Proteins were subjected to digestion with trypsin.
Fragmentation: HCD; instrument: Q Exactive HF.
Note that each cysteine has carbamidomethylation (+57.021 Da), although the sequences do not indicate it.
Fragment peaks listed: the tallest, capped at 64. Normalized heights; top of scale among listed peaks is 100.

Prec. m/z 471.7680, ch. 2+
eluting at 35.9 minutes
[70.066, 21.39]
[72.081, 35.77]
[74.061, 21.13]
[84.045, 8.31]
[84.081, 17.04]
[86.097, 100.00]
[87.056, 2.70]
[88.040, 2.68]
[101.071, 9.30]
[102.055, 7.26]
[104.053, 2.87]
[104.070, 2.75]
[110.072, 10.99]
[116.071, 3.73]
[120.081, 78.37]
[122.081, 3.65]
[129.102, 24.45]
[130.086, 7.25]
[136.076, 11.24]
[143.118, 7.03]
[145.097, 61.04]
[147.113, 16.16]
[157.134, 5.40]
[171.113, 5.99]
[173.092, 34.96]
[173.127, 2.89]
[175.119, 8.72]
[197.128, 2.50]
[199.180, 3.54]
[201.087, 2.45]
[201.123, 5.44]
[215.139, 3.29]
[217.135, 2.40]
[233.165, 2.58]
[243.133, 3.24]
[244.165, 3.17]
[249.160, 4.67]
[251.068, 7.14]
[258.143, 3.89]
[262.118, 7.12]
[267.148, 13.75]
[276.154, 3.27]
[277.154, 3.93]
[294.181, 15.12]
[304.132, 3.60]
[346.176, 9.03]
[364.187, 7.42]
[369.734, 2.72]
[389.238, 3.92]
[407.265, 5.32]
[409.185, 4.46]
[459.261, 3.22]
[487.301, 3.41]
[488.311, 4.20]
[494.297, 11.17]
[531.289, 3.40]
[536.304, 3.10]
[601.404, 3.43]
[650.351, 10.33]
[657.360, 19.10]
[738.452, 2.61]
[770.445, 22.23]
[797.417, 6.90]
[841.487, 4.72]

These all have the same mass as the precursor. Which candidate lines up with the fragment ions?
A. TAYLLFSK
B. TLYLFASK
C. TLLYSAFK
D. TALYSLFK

Choice D, TALYSLFK. In terms of matched b and y ions, the counts are 5 for A, 3 for B, 4 for C and 8 for D.

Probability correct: 99%
Fragment annotation:
86.097,immonium L/I
120.081,immonium F
145.097,a2
173.092,b2
129.102,y1-H2O
770.445,y6
74.061,a1
657.360,y5
84.081,immonium K-NH3
147.113,y1
294.181,y2
136.076,immonium Y
494.297,y4
346.176,LYS-H2O internal
364.187,LYS internal
130.086,y1-NH3
201.123,SL internal
407.265,y3
841.487,y7
277.154,y2-NH3
173.127,SL-CO internal